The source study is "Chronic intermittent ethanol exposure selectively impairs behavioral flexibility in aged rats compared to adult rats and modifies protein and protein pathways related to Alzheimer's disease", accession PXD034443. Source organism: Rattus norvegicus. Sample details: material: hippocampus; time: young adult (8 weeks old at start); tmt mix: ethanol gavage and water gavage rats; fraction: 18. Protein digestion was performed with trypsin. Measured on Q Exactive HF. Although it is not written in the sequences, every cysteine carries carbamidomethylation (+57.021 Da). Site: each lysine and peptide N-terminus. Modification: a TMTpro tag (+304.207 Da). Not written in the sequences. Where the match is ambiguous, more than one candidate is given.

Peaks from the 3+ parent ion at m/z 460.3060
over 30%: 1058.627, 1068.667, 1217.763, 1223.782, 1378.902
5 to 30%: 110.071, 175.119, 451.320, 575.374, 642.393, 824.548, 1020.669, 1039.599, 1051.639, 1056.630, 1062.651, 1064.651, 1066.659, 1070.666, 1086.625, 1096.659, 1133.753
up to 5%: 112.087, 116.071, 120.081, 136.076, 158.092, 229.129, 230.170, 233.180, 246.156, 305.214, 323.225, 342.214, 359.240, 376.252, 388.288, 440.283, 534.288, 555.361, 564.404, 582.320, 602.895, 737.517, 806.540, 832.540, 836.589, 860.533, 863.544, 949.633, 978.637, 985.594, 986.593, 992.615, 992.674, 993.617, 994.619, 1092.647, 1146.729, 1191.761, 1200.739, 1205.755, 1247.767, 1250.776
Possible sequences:
1. KSPVLAR [0.90]
Mods: only the fixed ones
Calculated monoisotopic mass: 1377.8953 Da
Share of listed intensity explained: 23%
Bond coverage: 5 of 6
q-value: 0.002
Precursor neutral mass: 1377.896 Da
Residues whose order the peaks leave open: P3-V4
Peaks accounted for: 1378.902 is parent+ | 175.119 is y1+ | 1020.669 is b4+ | 824.548 is b2+ | 1133.753 is b5+ | 642.393 is y6+ | 992.674 is a4+ | 305.214 is cleaved tag | 555.361 is y5+ | 158.092 is y1-NH3+ | 229.129 is y2-NH3+ | 737.517 is b1+ | 602.895 is b6++ | 112.087 is immonium R-NH3 | 246.156 is y2+ | 342.214 is y3-NH3+ | 359.240 is y3+ | 806.540 is b2-H2O+